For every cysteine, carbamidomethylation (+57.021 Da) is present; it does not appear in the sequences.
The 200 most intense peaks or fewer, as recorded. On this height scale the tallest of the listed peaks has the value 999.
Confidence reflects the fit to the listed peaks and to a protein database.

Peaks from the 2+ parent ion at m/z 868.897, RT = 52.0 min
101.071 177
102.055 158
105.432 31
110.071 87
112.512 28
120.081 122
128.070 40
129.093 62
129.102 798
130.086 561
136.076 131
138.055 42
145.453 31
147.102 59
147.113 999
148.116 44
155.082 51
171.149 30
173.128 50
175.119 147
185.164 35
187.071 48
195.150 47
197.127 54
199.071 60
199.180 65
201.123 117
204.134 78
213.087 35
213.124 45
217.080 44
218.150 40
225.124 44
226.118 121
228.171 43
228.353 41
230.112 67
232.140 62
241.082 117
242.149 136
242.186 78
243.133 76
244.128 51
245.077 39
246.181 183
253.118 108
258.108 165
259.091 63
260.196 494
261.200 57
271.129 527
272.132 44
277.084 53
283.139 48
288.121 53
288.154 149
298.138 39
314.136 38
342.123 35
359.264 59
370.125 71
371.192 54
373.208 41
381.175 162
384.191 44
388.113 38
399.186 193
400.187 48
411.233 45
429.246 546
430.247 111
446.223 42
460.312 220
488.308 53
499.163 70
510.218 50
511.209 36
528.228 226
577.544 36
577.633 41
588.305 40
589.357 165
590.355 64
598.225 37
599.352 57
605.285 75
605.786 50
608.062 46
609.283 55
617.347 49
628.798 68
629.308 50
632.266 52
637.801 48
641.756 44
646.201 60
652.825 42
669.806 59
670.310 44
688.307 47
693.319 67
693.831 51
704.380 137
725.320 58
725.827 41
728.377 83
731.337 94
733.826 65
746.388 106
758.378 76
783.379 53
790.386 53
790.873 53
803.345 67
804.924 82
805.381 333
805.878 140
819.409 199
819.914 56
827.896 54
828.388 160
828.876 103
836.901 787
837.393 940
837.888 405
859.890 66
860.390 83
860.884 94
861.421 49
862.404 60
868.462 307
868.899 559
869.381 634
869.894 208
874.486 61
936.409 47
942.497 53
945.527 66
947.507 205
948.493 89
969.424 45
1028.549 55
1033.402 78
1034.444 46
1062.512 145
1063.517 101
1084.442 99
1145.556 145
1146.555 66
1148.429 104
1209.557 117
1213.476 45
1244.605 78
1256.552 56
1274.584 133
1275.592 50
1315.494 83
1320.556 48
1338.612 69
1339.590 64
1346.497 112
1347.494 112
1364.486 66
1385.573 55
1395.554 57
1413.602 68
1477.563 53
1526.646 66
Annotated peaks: 147.113 y1 +K | 260.196 y2 +I | 460.312 y4 +SL | 589.357 y5 +E | 704.380 y6 +D | 819.409 y7 +D | 947.507 y8 +K | 1062.512 y9 +D | 1209.557 y10 +M[Oxidation] | 605.285 y10²⁺ | 1338.612 y11 +E | 669.806 y11²⁺ | 733.826 y12²⁺ +Q | 790.386 y13²⁺ +L | 271.129 b2 +[Formyl]-EL | 399.186 b3 +Q | 528.228 b4 +E | 1033.402 b8 | 1148.429 b9 +D | 129.102 y1-H2O | 130.086 y1-NH3 | 242.186 y2-H2O | 725.320 y12-NH3²⁺ | 758.378 y13-CH4SO²⁺ | 253.118 b2-H2O | 381.175 b3-H2O | 510.218 b4-H2O | 511.209 b4-NH3 | 1084.442 b9-CH4SO | 1213.476 b10-CH4SO | 1346.497 b11-H2O | 1413.602 b12-CH4SO | 243.133 a2 | 371.192 a3 | 836.901 precursor-CH4SO²⁺ | 859.890 precursor-H2O²⁺ | 860.390 precursor-NH3²⁺ | 868.899 precursor²⁺ | 101.071 imm Q | 102.055 imm E | 148.116 y1 M+1 | 261.200 y2 M+1 | 272.132 b2 M+1 | 400.187 b3 M+1 | 605.786 y10²⁺ M+1 | 670.310 y11²⁺ M+1 | 725.827 y12-NH3²⁺ M+1 | 1063.517 y9 M+1 | 1347.494 b11-H2O M+1
Leading candidate: [Formyl]-ELQEM[Oxidation]DKDDESLIK, 85%
Mods: formylation on the N-terminus and oxidation on M5 | Share of listed intensity explained: 45% | Cleavages seen: 12 of 13 | Protein: Rho GDP-dissociation inhibitor 2 (ARHGDIB, P52566) | Location: 34-47 | Organism: Homo sapiens | Observed mass: 1735.779 Da | Order taken from the database: S11-L12

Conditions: The sample was prepared from Homo sapiens. Conditions of this sample: strain: VCaP; material: prostate cancer cell line. Proteins were subjected to digestion with trypsin. Which instrument and fragmentation? Q Exactive Plus and HCD.